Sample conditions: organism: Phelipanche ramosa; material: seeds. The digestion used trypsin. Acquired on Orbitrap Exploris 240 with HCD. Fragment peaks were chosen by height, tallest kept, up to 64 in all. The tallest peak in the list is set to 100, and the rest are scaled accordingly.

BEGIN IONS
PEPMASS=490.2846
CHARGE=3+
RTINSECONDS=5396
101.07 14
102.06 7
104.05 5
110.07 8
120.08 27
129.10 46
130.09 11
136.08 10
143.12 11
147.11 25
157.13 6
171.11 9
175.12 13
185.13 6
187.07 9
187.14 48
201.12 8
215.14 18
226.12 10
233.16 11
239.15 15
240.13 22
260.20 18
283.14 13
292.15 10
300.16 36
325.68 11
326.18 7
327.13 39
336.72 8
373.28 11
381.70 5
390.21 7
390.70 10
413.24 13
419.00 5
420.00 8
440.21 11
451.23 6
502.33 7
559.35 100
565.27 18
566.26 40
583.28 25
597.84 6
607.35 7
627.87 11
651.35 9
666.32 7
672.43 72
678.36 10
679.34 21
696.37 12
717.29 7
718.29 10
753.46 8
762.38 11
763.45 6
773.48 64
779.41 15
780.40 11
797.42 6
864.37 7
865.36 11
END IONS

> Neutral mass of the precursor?
1467.832 Da, where the mass equals 3 times (m/z − 1.00728).

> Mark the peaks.
147.11 = y1, 260.20 = y2, 373.28 = y3, 187.14 = y3++, 502.33 = y4, 559.35 = y5, 672.43 = y6, 336.72 = y6++, 773.48 = y7, 583.28 = b6, 292.15 = b6++, 696.37 = b7, 797.42 = b8, 129.10 = y1-H2O, 130.09 = y1-NH3, 597.84 = y12-H2O++, 239.15 = b2-H2O, 240.13 = b2-NH3, 120.08 = b2-H2O++, 451.23 = b5-NH3, 226.12 = b5-NH3++, 565.27 = b6-H2O, 566.26 = b6-NH3, 283.14 = b6-H2O++, 678.36 = b7-H2O, 679.34 = b7-NH3, 779.41 = b8-H2O, 780.40 = b8-NH3, 390.21 = b8-H2O++, 390.70 = b8-NH3++, 101.07 = a1, 143.12 = int LG-CO, 171.11 = int LG, 187.07 = int GE, 215.14 = int IT, 300.16 = int LGE, 327.13 = int PGGD, 413.24 = int LGEL, 440.21 = int PGGDI, 102.06 = imm. E

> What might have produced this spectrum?
QKPGGDITLGELLK
Posterior probability: 99%

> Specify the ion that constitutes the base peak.
m/z 559.35 is identified as y5, representing the last 5 residues (GELLK), charge 1+.

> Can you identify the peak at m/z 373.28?
Identity of m/z 373.28: y3 - the last 3 residues (LLK), charge 1+.

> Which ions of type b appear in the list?
b6, b7 and b8.

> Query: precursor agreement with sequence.
By calculation the m/z is 490.2838, which means an error of +1.5 ppm.